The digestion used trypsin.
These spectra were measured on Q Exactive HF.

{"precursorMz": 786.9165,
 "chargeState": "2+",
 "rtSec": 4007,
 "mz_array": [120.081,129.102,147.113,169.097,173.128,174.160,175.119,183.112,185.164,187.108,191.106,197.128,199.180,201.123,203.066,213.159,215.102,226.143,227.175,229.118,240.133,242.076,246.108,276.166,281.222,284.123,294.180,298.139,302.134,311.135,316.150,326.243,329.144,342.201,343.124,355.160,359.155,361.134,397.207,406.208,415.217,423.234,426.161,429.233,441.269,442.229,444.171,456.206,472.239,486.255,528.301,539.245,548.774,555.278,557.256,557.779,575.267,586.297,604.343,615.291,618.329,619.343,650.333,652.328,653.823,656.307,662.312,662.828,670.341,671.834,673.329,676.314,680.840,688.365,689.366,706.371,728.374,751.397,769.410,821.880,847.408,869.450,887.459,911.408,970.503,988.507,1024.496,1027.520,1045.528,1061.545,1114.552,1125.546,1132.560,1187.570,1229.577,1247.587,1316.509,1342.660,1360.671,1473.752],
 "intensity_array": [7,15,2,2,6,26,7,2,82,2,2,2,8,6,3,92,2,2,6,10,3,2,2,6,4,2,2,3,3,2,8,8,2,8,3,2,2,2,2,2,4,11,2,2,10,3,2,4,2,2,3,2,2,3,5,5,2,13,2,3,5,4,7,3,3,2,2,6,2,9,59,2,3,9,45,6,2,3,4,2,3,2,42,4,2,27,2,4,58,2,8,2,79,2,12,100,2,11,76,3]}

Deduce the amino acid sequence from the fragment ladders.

The precursor at m/z 786.9165, charge 2+, has a neutral mass of 1571.818 Da.

From a start of water plus a proton (19.018), the y ions read from the C-terminal end:
y1 175.119: +156.101 = R
y2 276.166: +101.047 = T
y3 423.234: +147.068 = F
y4 586.297: +163.063 = Y
y5 673.329: +87.032 = S
y7 887.459: +214.130 = possibly L/I + T (order not shown)
y8 988.507: +101.048 = T
y9 1045.528: +57.021 = G
y10 1132.560: +87.032 = S
y11 1247.587: +115.027 = D
y12 1360.671: +113.084 = L/I
y13 1473.752: +113.081 = L/I
Step from the final y ion to the whole peptide (MH+): 99.07 = V

b series, read from the N-terminus, starting from a proton (1.007):
b2 213.159: +212.152 = possibly L/I + V (order not shown)
b3 326.243: +113.084 = L/I
b4 441.269: +115.026 = D
b5 528.301: +87.032 = S

The steps fix VLLDSGT<gap 214.130>SYFTR, where a mass stands for residues that they leave open. Read L as L or I.

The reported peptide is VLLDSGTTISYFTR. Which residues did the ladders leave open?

214.130 = TI (calculated 214.132)
The whole peptide comes to 1571.820 Da, against 1571.818 measured.

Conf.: 0.99
Peak assignments:
immonium F	120.08
int. IS-28	173.13
y1	175.12
int. IS-18	183.11
a2	185.16
int. LL-28	199.18
int. IS	201.12
int. DS	203.07
b2	213.16
int. LL	227.18
int. LD	229.12
int. SGT	246.11
y2	276.17
int. LDS-18	298.14
int. LDS	316.15
b3	326.24
int. LLD	342.20
int. DSGT	361.13
y3-17	406.21
y3	423.23
int. LLDS	429.23
b4	441.27
b5	528.30
y10-18^2	557.78
y4	586.30
y11-18^2	615.29
y5-17	656.31
y12-18^2	671.83
y5	673.33
y12^2	680.84
y13-18^2	728.37
b8-18	769.41
y7-18	869.45
y7	887.46
y8-18	970.50
y8	988.51
y9-18	1027.52
y9	1045.53
y10-18	1114.55
y10	1132.56
y11-18	1229.58
y11	1247.59
y12-18	1342.66
y12	1360.67
y13	1473.75